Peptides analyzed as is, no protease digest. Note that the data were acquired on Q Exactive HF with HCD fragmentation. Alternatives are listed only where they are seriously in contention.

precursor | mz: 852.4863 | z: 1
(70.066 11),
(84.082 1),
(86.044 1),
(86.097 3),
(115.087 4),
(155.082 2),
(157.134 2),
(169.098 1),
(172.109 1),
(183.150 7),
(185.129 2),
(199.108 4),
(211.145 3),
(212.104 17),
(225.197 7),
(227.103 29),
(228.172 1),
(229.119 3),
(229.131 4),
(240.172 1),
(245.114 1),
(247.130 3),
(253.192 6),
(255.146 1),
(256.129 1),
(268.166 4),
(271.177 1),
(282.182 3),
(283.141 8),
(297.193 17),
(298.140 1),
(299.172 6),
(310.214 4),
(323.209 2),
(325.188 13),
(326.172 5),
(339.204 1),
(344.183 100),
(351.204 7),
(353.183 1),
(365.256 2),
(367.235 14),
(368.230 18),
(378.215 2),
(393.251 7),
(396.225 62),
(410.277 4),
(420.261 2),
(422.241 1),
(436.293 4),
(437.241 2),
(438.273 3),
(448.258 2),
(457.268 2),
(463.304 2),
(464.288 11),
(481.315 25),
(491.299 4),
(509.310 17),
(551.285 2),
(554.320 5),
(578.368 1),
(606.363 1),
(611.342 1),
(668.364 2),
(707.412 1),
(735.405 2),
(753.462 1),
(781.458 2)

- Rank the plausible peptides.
  - IAGPGLPDL: 0.95

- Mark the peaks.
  {"imm P": 70.066, "imm L/I": 86.097, "internal GP": 155.082, "a2": 157.134, "internal LP-CO": 183.150, "b2": 185.129, "internal LP": 211.145, "internal GPG": 212.104, "y2-H2O": 229.119, "y2": 247.130, "internal PGL": 268.166, "internal AGPG": 283.141, "internal GPGL": 325.188, "y3-H2O": 326.172, "b4": 339.204, "y3": 344.183, "a5": 368.230, "b5-H2O": 378.215, "b5": 396.225, "y4": 457.268, "a6": 481.315, "b6-H2O": 491.299, "b6": 509.310, "a7": 578.368, "b7": 606.363, "y6": 611.342, "y7": 668.364}

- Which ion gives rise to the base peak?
  At m/z 344.183 the ion is y3, which denotes the last 3 residues (PDL), charge 1+.